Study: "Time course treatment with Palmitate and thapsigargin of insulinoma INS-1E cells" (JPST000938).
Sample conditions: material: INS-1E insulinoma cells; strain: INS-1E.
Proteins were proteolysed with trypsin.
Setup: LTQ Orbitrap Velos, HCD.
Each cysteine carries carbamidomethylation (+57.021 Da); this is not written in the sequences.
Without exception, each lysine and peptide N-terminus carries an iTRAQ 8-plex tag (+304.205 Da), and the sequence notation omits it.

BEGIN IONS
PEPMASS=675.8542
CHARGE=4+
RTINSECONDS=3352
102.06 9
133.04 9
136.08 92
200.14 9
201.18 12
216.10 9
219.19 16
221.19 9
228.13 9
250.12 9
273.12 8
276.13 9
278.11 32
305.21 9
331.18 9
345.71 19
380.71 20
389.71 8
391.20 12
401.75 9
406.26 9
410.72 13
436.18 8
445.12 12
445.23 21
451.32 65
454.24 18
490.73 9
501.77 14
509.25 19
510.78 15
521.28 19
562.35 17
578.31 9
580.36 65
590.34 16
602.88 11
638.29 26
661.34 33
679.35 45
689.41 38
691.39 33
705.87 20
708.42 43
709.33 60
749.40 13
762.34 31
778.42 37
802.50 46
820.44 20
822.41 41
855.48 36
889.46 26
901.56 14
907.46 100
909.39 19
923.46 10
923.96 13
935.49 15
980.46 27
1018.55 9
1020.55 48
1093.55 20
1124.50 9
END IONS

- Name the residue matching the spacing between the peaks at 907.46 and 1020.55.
  Gap 113.09: leucine or isoleucine (L/I), residue mass 113.08.

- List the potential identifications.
  TDGTVEIYNLSANYFQEK
Chance of being right: 0.99

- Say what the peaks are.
  451.32: y(1), 580.36: y(2), 708.42: y(3), 855.48: y(4), 1018.55: y(5), 406.26: b(1), 521.28: b(2), 578.31: b(3), 679.35: b(4), 778.42: b(5), 907.46: b(6), 1020.55: b(7), 562.35: y(2)-18, 691.39: y(3)-17, 345.71: y(3)-18^2+, 661.34: b(4)-18, 889.46: b(6)-18, 200.14: internal-NL-28, 228.13: internal-NL, 250.12: internal-YN-28, 273.12: internal-SAN, 276.13: internal-FQ, 278.11: internal-YN, 391.20: internal-IYN, 436.18: internal-SANY, 102.06: imm(E), 136.08: imm(Y), 305.21: whole tag
Probable co-eluting peptide: TVDEACLLLAEYNGR, 3+, precursor 676.68. Ions: 509.25: y(4), 638.29: y(5), 709.33: y(6), 749.40: b(4), 820.44: b(5), 822.41: y(7), 935.49: y(8), 980.46: b(6), 1093.55: b(7)